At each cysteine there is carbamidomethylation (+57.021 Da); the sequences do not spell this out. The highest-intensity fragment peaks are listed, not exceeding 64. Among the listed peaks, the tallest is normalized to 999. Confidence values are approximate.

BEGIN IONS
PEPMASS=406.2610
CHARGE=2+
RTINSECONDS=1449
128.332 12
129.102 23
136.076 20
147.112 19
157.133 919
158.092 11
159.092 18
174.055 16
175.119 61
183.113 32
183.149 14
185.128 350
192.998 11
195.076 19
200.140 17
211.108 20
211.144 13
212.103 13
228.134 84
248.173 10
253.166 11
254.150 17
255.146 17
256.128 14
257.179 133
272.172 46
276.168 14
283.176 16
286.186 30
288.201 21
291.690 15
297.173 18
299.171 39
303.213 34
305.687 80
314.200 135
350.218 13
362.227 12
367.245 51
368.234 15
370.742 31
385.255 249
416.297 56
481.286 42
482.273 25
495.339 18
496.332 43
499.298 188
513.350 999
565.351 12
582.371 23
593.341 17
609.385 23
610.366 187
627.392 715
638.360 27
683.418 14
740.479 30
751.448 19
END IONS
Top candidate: ALNPLRK
ID confidence: near certain, 99%
Modifications: none; Calculated mass: 810.5076 Da; Explained intensity: 79%; Cleavages seen: 6 of 6; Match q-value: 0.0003; Protein match: Complement factor H (CFH, P08603); Residues: 73-79; Taxon: Homo sapiens; Measured neutral mass: 810.507 Da; Peptide ends: one end was not made by the enzyme
Peak labels:
  129.10 y1-18
  147.11 y1
  157.13 a2
  183.15 internal PL-28
  185.13 b2
  200.14 internal LN-28
  211.14 internal PL
  212.10 internal NP
  228.13 internal LN
  257.18 y4^2+
  286.19 y2-17
  299.17 b3
  303.21 y2
  305.69 y5-17^2+
  314.20 y5^2+
  362.23 y6-17^2+
  367.25 internal PLR
  370.74 y6^2+
  416.30 y3
  481.29 internal NPLR
  495.34 y4-18
  513.35 y4
  610.37 y5-17
  627.39 y5
  740.48 y6

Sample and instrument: This one is from Homo sapiens. Sample details: material: serum; clinical group: HLA-conferred type 1 diabetes risk; time: time of delivery. The sample was digested using trypsin. Run on Q Exactive HF, fragmented with HCD.